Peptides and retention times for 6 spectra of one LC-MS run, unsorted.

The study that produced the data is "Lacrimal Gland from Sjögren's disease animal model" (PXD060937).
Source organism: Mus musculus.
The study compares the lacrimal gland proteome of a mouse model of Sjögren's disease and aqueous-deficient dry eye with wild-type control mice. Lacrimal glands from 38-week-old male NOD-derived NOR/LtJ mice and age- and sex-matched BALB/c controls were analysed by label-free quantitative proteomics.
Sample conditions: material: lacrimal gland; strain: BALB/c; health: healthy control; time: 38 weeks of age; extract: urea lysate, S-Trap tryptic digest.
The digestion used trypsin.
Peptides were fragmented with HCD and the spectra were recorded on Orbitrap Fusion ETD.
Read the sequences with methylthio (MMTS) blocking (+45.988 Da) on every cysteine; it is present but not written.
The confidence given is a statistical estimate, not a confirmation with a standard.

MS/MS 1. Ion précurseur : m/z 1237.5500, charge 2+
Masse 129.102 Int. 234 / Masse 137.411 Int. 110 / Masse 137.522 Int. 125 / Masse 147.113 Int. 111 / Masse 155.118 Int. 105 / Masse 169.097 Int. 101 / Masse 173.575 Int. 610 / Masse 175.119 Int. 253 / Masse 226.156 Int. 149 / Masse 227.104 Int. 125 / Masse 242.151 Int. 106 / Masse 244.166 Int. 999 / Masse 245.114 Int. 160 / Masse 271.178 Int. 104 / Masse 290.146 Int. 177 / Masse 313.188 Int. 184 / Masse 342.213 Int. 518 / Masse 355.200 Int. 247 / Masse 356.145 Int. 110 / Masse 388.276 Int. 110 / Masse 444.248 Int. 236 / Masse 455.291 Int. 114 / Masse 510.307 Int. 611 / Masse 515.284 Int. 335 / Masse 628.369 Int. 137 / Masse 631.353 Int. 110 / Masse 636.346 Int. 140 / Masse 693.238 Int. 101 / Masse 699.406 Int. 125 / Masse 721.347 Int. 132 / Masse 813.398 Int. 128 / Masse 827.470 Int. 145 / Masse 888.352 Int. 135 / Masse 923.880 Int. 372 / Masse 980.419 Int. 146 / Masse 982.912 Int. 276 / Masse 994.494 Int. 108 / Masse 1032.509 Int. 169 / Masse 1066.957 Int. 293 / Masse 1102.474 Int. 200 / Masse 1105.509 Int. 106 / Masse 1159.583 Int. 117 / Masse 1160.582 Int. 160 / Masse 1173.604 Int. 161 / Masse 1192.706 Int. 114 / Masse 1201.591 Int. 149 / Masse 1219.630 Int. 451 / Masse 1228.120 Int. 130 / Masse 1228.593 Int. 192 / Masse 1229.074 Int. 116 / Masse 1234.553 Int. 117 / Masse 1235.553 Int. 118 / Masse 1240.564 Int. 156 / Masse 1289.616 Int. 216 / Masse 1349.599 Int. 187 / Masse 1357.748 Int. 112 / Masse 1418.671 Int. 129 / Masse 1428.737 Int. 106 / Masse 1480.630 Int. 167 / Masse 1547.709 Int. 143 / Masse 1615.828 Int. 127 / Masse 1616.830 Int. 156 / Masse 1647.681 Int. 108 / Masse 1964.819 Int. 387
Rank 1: KAAAPAPEEEMDECEQALAAEPK
Chance of being right: 0.99
Runners-up: -
Interpreted peaks: 244.166: y2, 510.307: b6, 342.213: b4, 1964.819: y17, 923.880: b17++, 515.284: y5, 1066.957: y19++, 982.912: y17++, 355.200: y3-H2O, 444.248: y4, 129.102: y1-H2O, 1102.474: y20++, 1349.599: y12, 313.188: internal QAL, 1480.630: y13, 1240.564: b12, 226.156: y2-H2O, 980.419: b18++, 827.470: y8, 628.369: y6, 888.352: b16++, 699.406: y7, 227.104: internal PE, 1235.553: y11 iso1, 1234.553: y11, 147.113: y1, 356.145: internal PEE, 994.494: b10, 1105.509: y10, 271.178: b3, 169.097: internal AP
tR = 72.3 min

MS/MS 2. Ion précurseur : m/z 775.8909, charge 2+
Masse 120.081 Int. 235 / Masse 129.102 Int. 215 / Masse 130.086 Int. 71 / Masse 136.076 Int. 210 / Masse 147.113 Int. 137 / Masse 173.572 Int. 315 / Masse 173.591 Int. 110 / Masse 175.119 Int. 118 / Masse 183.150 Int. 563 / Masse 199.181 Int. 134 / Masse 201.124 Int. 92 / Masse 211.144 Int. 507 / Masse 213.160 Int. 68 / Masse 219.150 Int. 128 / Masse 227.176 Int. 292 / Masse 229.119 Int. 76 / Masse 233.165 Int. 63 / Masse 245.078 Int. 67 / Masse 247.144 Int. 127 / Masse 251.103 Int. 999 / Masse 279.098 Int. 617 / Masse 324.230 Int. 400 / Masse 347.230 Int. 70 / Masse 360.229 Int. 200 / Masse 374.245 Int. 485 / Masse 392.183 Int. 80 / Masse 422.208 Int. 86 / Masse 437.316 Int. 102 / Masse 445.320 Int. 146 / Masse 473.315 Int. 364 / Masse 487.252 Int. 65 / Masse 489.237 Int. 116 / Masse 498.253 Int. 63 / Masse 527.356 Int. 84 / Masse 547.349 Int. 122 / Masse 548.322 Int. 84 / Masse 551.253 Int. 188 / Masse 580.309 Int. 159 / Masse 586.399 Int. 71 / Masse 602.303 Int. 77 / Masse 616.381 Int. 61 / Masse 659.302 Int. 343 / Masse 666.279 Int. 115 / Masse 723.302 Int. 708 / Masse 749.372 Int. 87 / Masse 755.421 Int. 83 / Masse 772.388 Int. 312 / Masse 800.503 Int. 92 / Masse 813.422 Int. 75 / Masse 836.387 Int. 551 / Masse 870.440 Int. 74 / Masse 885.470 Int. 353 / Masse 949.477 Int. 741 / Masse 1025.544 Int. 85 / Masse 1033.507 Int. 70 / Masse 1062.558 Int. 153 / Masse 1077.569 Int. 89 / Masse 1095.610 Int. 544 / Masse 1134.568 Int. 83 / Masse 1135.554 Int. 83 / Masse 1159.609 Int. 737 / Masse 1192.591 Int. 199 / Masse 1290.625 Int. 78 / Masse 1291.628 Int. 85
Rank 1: DYLPILLGDEM(ox)QK
Chance of being right: 0.99
Runners-up: -
Interpreted peaks: 251.103: a2, 949.477: y8, 1159.609: y10, 723.302: y6, 279.098: b2, 183.150: internal LP-CO, 836.387: y7, 1095.610: y10-CH4SO, 211.144: internal LP, 324.230: internal LPI, 885.470: y8-CH4SO, 659.302: y6-CH4SO, 772.388: y7-CH4SO, 227.176: internal IL, 129.102: y1-H2O, 136.076: imm. Y, 551.253: y4, 580.309: y10++, 1062.558: y9, 147.113: y1, 199.181: internal IL-CO, 489.237: b4, 666.279: y5, 437.316: internal LPIL, 422.208: y3, 392.183: b3, 130.086: y1-NH3, 245.078: internal DE, 487.252: y4-CH4SO
tR = 74.2 min

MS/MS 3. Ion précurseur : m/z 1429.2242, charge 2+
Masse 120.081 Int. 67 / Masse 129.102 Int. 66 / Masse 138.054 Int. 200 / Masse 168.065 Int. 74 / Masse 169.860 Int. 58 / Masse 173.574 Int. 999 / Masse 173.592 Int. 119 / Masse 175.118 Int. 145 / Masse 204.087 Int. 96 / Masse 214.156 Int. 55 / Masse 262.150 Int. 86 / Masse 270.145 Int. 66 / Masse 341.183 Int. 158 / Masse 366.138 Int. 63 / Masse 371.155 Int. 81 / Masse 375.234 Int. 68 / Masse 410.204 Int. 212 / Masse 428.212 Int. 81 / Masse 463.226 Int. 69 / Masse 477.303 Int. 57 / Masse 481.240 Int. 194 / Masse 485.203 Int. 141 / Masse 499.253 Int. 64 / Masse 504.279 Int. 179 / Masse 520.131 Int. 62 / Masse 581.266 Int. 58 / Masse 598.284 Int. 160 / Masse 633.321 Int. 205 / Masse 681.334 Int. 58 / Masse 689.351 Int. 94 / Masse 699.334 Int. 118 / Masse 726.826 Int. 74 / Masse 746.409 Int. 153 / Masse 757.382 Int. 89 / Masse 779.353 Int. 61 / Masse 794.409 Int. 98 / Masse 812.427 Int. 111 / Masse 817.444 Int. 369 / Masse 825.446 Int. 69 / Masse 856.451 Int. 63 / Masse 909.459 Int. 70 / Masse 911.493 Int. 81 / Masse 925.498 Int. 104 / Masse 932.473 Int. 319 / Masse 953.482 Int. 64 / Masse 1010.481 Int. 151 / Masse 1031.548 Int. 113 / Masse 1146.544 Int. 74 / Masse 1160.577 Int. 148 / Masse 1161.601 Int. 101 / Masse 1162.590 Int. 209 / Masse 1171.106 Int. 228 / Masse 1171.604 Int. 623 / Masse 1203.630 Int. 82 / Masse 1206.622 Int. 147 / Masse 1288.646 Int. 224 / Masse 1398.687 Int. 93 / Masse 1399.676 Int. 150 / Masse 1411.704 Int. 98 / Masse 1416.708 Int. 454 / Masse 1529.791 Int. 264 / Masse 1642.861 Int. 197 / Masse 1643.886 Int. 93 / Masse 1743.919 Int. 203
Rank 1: SVTASAPGSENLTLIQQEVDALEELSR
Chance of being right: 0.99
Runners-up: -
Interpreted peaks: 1171.604: y21++ iso1, 1416.708: y12, 817.444: y7, 932.473: y8, 1529.791: y13, 1171.106: y21++, 1288.646: y11, 1162.590: y21-NH3++, 633.321: y5, 1743.919: y15, 1642.861: y14, 504.279: y4, 598.284: internal PGSENL, 341.183: b4-H2O, 746.409: y6, 1399.676: y12-NH3, 1160.577: y10, 1206.622: y22++, 175.118: y1, 485.203: internal PGSEN, 1031.548: y9, 1398.687: y12-H2O, 262.150: y2, 371.155: internal PGSE, 428.212: b5-H2O, 375.234: y3, 270.145: b3-H2O, 499.253: b6-H2O
tR = 99.2 min

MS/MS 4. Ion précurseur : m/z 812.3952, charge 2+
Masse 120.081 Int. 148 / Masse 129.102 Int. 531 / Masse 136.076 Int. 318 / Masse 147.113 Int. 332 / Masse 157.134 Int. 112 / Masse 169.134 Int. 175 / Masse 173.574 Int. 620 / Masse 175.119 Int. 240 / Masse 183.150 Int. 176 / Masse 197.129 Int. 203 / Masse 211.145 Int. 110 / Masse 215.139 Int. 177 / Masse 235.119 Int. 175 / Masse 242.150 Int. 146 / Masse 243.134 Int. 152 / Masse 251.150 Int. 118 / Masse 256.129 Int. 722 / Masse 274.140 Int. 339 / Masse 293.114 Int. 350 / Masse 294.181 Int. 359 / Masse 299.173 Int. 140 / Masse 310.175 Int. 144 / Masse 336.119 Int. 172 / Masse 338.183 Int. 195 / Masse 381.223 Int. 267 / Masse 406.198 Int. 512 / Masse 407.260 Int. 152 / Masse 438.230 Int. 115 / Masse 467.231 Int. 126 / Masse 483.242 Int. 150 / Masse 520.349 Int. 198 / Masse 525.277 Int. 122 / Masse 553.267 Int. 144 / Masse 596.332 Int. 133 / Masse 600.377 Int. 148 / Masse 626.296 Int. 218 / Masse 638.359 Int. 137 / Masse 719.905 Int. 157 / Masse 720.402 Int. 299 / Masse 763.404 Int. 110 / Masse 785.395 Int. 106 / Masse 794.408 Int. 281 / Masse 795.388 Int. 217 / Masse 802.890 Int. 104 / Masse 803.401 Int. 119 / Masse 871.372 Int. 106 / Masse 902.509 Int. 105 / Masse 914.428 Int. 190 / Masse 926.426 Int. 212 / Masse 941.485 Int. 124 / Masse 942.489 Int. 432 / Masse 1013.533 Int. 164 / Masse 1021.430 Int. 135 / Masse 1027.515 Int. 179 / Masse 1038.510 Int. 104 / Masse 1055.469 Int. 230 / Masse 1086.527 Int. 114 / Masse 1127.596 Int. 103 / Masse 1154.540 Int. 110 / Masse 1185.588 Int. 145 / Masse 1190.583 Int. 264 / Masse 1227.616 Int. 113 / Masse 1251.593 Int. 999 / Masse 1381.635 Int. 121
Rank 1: SSVVPVEGCPELPHK
Chance of being right: 0.99
Runners-up: -
Interpreted peaks: 1251.593: y11, 256.129: b3-H2O, 129.102: y1-H2O, 274.140: b3, 147.113: y1, 720.402: y6, 381.223: y3, 1055.469: y9, 626.296: y11++, 926.426: y8, 803.401: parent-H2O++, 1154.540: y10
tR = 53.7 min

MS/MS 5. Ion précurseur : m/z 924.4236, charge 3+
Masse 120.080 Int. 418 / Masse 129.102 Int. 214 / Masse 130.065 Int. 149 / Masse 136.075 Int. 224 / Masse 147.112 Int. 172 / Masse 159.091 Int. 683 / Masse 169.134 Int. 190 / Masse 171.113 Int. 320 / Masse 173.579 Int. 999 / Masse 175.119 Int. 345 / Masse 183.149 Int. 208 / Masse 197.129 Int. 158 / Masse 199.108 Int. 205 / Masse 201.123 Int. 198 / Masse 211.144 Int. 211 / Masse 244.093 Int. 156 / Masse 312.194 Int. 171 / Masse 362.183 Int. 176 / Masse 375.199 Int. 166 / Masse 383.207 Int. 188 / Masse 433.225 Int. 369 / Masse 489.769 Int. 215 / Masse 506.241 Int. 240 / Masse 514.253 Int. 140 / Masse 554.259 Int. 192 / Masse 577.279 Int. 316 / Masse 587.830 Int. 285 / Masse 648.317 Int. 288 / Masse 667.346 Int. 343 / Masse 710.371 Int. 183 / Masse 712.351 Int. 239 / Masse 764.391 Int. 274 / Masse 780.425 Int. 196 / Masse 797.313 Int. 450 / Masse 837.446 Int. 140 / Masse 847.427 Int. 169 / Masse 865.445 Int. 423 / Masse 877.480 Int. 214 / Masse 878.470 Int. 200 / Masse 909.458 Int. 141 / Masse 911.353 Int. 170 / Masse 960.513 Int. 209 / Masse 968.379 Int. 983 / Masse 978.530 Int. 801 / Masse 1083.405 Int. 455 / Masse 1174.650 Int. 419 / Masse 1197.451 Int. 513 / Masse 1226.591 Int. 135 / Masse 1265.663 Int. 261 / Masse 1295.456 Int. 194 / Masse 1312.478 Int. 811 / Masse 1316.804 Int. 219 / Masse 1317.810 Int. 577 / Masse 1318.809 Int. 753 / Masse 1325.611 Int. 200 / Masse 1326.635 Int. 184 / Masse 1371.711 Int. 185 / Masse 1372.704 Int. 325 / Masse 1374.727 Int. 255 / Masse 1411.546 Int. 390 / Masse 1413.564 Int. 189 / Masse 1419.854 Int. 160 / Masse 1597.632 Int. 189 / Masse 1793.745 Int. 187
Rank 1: TPLSDTLHLPVWVDNDGNCAAMAER
Chance of being right: 0.99
Runners-up: -
Interpreted peaks: 968.379: y9, 1312.478: y12, 978.530: b9, 159.091: imm. W, 1197.451: y11, 1083.405: y10, 797.313: y7, 865.445: b8, 1174.650: b11, 1411.546: y13, 433.225: b8++, 175.119: y1, 171.113: a2, 577.279: y5, 648.317: y6, 587.830: b11++, 506.241: y4, 489.769: b9++, 211.144: internal PL, 960.513: b9-H2O, 183.149: internal PL-CO, 199.108: b2, 201.123: internal LS, 1295.456: y12-NH3, 169.134: internal PV-CO, 1597.632: y14, 383.207: internal PVW, 1793.745: y16, 710.371: b7-H2O, 312.194: b3, 911.353: y8, 847.427: b8-H2O, 375.199: y3, 197.129: internal PV, 837.446: a8, 514.253: b5
tR = 84.3 min

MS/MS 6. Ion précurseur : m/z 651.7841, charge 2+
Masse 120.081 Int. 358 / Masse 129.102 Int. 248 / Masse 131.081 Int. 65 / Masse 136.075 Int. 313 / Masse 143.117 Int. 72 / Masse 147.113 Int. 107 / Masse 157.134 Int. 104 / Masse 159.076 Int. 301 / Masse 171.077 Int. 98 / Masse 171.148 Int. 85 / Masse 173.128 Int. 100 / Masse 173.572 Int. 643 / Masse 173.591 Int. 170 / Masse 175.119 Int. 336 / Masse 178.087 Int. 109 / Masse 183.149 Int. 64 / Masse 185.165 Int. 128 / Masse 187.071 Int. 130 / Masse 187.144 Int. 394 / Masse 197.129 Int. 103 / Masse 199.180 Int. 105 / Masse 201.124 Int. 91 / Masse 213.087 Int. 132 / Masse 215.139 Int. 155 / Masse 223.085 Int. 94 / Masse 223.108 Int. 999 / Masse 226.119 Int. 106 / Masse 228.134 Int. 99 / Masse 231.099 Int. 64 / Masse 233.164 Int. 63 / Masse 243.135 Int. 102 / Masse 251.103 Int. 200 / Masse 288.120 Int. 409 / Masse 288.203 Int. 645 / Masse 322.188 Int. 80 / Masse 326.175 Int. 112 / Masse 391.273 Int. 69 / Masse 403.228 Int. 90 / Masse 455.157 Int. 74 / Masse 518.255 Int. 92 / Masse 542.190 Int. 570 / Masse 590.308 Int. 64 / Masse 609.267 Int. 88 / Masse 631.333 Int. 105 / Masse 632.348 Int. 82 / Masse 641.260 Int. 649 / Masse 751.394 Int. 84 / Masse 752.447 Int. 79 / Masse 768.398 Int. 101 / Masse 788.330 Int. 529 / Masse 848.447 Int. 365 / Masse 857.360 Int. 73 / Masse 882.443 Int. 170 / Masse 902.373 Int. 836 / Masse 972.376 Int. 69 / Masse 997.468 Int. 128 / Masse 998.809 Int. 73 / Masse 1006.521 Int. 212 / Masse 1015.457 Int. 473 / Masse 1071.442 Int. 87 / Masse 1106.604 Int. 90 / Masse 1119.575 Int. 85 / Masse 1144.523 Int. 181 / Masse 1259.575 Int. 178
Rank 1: TGELNFVSCMR
Chance of being right: 0.99
Runners-up: -
Interpreted peaks: 902.373: y7, 641.260: y5, 542.190: y4, 788.330: y6, 1015.457: y8, 288.120: b3, 120.081: imm. F, 175.119: y1, 159.076: b2, 455.157: y3, 131.081: a2
tR = 70.2 min